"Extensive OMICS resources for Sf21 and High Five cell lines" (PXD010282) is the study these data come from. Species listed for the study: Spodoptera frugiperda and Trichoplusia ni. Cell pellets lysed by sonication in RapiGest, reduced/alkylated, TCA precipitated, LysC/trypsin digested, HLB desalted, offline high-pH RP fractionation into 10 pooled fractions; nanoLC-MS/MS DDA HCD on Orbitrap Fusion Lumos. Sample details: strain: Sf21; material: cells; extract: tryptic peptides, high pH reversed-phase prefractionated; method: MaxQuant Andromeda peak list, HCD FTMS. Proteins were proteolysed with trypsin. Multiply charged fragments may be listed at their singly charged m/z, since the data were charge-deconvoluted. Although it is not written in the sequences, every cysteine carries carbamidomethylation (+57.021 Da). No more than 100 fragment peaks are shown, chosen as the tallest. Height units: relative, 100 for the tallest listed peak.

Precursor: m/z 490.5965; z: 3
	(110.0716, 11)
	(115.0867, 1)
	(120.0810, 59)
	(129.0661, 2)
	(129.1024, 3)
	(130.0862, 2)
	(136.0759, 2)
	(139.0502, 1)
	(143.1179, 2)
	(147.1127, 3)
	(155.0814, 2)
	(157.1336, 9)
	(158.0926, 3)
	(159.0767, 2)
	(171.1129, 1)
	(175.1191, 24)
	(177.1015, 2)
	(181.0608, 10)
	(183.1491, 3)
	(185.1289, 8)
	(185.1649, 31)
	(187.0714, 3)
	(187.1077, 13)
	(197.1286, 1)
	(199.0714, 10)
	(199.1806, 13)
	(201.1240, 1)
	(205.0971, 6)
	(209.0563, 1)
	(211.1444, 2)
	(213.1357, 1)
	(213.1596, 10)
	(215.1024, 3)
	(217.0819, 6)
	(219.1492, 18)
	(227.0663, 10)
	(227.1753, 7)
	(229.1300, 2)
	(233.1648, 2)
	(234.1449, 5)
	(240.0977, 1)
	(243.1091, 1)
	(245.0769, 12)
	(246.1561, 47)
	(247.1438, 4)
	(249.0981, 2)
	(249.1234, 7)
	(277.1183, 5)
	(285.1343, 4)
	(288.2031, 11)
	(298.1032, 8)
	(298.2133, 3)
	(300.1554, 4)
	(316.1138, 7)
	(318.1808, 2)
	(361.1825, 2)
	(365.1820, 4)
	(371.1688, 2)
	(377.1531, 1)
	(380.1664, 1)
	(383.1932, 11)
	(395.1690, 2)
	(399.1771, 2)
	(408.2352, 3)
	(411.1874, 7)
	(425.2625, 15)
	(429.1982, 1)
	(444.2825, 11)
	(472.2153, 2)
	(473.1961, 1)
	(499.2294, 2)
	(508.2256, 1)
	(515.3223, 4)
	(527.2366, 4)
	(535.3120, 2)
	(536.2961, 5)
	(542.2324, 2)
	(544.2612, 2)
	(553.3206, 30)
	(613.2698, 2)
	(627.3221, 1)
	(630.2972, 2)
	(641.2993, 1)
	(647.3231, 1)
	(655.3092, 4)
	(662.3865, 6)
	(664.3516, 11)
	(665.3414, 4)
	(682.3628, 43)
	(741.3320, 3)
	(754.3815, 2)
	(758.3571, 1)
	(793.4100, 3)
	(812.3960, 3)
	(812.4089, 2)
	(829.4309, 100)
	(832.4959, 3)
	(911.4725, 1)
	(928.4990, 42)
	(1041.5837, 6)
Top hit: EDALIVFEQHIR
Estimated confidence: confident
Mods: none
Theoretical neutral mass: 1468.7674 Da
Precursor error: +0.2 ppm
Intensity explained: 71%
Cleavages seen: 10 of 11
Fragment assignments: 175.1191 = y1; 288.2031 = y2; 425.2625 = y3; 213.1357 = y3^2; 553.3206 = y4; 682.3628 = y5; 829.4309 = y6; 928.4990 = y7; 1041.5837 = y8; 245.0769 = b2; 316.1138 = b3; 429.1982 = b4; 158.0926 = y1-NH3; 408.2352 = y3-NH3; 535.3120 = y4-H2O; 536.2961 = y4-NH3; 664.3516 = y5-H2O; 665.3414 = y5-NH3; 812.4089 = y6-NH3; 911.4725 = y7-NH3; 227.0663 = b2-H2O; 298.1032 = b3-H2O; 411.1874 = b4-H2O; 217.0819 = a2; 157.1336 = AL-CO internal; 159.0767 = DA-CO internal; 185.1289 = AL internal; 185.1649 = IV-CO internal; 187.0714 = DA internal; 199.1806 = LI-CO internal; 213.1596 = IV internal; 219.1492 = VF-CO internal; 227.1753 = LI internal; 247.1438 = VF internal; 249.1234 = FE-CO internal; 277.1183 = FE internal; 298.2133 = ALI internal; 300.1554 = DAL internal; 395.1690 = EQH internal; 542.2324 = FEQH internal; 110.0716 = Imm-H; 120.0810 = Imm-F